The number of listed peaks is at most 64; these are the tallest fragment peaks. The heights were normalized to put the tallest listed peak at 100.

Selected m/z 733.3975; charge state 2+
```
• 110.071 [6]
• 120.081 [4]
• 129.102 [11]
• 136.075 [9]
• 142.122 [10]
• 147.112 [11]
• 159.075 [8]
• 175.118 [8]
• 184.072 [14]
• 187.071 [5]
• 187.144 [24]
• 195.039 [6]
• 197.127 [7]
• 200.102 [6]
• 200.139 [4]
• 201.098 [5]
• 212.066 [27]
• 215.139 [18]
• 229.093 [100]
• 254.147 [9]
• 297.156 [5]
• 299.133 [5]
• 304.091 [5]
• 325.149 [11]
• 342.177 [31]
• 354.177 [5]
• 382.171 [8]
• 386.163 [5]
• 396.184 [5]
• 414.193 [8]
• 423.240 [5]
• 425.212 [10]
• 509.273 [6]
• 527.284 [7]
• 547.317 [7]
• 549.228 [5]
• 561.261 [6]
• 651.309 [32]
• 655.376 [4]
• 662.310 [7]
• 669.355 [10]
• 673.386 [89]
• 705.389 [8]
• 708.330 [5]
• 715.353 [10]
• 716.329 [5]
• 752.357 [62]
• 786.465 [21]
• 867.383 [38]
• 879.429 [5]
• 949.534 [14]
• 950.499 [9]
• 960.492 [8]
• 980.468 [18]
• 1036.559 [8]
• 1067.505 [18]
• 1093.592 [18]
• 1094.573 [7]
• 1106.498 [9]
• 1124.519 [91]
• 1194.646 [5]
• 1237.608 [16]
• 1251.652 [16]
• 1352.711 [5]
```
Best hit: ITGTGSYIPSQTIK
Match confidence: 0.99
PTMs: none
Chemical formula: C65H108N16O22
Calculated mass: 1464.7824 Da
Mass error: -1.3 ppm
Bond coverage: 9 of 13
Measured neutral mass: 1464.780 Da
Termini: one end was not made by the enzyme
Residues whose order the peaks leave open: P9-I13
Assignments:
y1-H2O: 129.102
immonium Y: 136.075
y1: 147.112
a2: 187.144
b2-H2O: 197.127
b2: 215.139
b3-H2O: 254.147
int PSQTI: 527.284
y6-H2O: 655.376
b7-H2O: 662.310
y6: 673.386
y7: 786.465
y8: 949.534
y9: 1036.559
y10: 1093.592
y11: 1194.646
y12: 1251.652
y13: 1352.711

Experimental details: Origin (species): Maribacter sp. MAR_2009_72. Experimental condition: strain: MAR_2009_72 (DSM 29384); material: cells; medium: HaHa_100V with 0.3 g/L casamino acids; treatment: galactose; dose: 2 g/L; time: harvest at OD600 0.25. Digestion was done with trypsin. Mass spectrometer: Q Exactive HF. Fragmentation method: HCD.